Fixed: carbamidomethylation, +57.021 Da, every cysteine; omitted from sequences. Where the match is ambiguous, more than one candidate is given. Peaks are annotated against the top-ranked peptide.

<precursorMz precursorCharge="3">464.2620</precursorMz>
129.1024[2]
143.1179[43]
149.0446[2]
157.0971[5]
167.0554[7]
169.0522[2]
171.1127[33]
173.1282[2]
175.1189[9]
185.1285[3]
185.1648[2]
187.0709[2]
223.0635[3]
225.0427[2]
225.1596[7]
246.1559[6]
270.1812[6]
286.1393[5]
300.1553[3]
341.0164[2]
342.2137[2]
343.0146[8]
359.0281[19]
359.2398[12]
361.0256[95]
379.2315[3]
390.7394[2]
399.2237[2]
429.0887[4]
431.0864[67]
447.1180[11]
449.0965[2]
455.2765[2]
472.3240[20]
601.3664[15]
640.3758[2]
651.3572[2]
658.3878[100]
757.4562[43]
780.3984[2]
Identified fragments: 175.1189 (y1), 185.1285 (b2), 651.3572 (y4), 780.3984 (y5)
Match: IALAEIEAYK[GG]R - strong
Modifications: a diglycine remnant of ubiquitin on K10; Formula: C62H103N17O19; Calculated monoisotopic mass: 1389.7616 Da; Mass error: +1.8 ppm; Bonds covered: 4 of 10; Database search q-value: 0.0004; Protein: non-specific serine/threonine protein kinase (A0A0F7SQI8); Location: 82-92
Looks chimeric with: GLVGEIIAR, 2+, precursor 464.28. Ions: 171.1127 (b2), 246.1559 (y2), 270.1812 (b3), 359.2398 (y3), 472.3240 (y4), 601.3664 (y5), 658.3878 (y6), 757.4562 (y7)

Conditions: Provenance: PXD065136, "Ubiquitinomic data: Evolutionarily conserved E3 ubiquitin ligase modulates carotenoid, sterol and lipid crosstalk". In terms of species, the sample is from Phaffia rhodozyma. enzyme=trypsin. Fragmentation was carried out by HCD, with Q Exactive HF-X as the instrument.